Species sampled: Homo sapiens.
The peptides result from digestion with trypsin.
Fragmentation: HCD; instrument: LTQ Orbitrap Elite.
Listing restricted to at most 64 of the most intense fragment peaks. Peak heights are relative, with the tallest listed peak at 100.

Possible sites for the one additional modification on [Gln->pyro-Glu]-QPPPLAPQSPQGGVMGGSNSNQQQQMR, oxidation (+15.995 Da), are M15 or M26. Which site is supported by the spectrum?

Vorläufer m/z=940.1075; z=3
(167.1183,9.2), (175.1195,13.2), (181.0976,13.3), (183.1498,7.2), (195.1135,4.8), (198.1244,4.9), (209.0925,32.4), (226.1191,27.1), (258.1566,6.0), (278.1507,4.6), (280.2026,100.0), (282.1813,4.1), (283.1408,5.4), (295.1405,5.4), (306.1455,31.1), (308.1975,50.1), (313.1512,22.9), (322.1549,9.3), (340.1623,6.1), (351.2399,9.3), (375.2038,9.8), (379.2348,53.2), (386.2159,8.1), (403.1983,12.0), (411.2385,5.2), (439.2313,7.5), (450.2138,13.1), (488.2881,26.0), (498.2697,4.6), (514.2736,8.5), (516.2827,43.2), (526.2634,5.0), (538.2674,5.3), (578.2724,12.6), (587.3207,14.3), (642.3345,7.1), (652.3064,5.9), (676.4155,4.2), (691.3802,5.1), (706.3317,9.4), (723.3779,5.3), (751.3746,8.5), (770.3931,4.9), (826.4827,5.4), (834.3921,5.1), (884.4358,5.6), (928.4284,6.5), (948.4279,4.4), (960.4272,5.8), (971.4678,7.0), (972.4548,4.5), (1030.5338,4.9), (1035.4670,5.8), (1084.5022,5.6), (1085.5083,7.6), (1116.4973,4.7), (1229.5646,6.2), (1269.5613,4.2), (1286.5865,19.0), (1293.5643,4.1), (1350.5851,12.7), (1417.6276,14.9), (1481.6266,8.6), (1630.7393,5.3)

Looking at y3+ at 450.2138, y4+ at 578.2724 and y12+ at 1350.5851, the match is with M26, not with M15. The modification resides on M26; written in full, [Gln->pyro-Glu]-QPPPLAPQSPQGGVMGGSNSNQQQQM[Oxidation]R.

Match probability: 0.99
Identified fragments: y1+ 175.1195, a2+ 181.0976, b2+ 209.0925, y2-CH4SO+ 258.1566, a3+ 278.1507, internal PLA 282.1813, internal PQG 283.1408, internal PQS-H2O 295.1405, b3+ 306.1455, internal PPL 308.1975, internal PQS 313.1512, y2+ 322.1549, internal PQGG 340.1623, a4+ 375.2038, internal PPLA 379.2348, y3-CH4SO+ 386.2159, b4+ 403.1983, internal PQGGV 439.2313, y3+ 450.2138, a5+ 488.2881, b5-H2O+ 498.2697, y4-CH4SO+ 514.2736, b5+ 516.2827, internal PQSPQ 538.2674, y4+ 578.2724, b6+ 587.3207, y5-CH4SO+ 642.3345, y5+ 706.3317, y6-CH4SO+ 770.3931, y6+ 834.3921, y7-CH4SO+ 884.4358, y18-CH4SO++ 928.4284, y7+ 948.4279, y18++ 960.4272, y8-CH4SO+ 971.4678, y8+ 1035.4670, y21-CH4SO++ 1084.5022, y9-CH4SO+ 1085.5083, y21++ 1116.4973, y11-CH4SO+ 1229.5646, y12-CH4SO+ 1286.5865, y11+ 1293.5643, y12+ 1350.5851, y13-CH4SO+ 1417.6276, y13+ 1481.6266, y16-CH4SO+ 1630.7393